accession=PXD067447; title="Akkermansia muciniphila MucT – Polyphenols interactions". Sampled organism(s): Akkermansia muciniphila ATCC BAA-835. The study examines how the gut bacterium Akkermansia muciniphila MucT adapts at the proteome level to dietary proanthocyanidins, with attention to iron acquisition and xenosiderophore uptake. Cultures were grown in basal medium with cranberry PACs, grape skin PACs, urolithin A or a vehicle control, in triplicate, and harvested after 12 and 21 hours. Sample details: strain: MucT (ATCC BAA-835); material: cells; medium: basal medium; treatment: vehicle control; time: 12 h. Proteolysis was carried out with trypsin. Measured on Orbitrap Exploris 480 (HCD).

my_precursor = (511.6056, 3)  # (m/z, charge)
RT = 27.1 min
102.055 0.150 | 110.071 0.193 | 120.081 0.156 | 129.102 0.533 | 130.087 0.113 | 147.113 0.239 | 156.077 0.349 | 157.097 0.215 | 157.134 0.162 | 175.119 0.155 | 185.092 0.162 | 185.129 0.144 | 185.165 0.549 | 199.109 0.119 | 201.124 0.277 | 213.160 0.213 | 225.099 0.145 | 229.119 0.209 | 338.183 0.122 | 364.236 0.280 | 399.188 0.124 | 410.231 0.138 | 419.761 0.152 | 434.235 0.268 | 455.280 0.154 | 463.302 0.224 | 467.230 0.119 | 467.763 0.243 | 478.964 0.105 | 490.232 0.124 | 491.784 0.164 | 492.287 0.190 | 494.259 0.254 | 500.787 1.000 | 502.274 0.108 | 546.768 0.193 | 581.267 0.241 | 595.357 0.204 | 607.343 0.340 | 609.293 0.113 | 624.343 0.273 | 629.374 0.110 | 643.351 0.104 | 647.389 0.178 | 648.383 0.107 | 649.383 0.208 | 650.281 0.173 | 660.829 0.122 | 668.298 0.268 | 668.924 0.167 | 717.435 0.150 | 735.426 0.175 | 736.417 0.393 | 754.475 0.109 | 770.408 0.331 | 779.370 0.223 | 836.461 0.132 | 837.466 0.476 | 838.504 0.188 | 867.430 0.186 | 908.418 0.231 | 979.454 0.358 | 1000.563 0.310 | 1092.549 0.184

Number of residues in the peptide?
Its length is 13 residues.

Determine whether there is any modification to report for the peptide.
Negative.

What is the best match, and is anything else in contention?
LVEVLAETEDKMR
Conf.: 99%
Not ruled out: none in contention

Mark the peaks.
102.055 [immonium E] | 175.119 [y1] | 185.165 [a2] | 213.160 [b2] | 490.232 [y8++] | 546.768 [y9++] | 660.829 [y11++] | 736.417 [b7-H2O] | 779.370 [y6] | 837.466 [b8-H2O] | 908.418 [y7] | 979.454 [y8] | 1092.549 [y9]
Probably mixed in: SHLENSPYLEAFK/3 at m/z 512.26, with 147.113 [y1] | 225.099 [b2] | 338.183 [b3] | 494.259 [y4] | 581.267 [b5] | 607.343 [y5] | 668.298 [b6] | 770.408 [y6]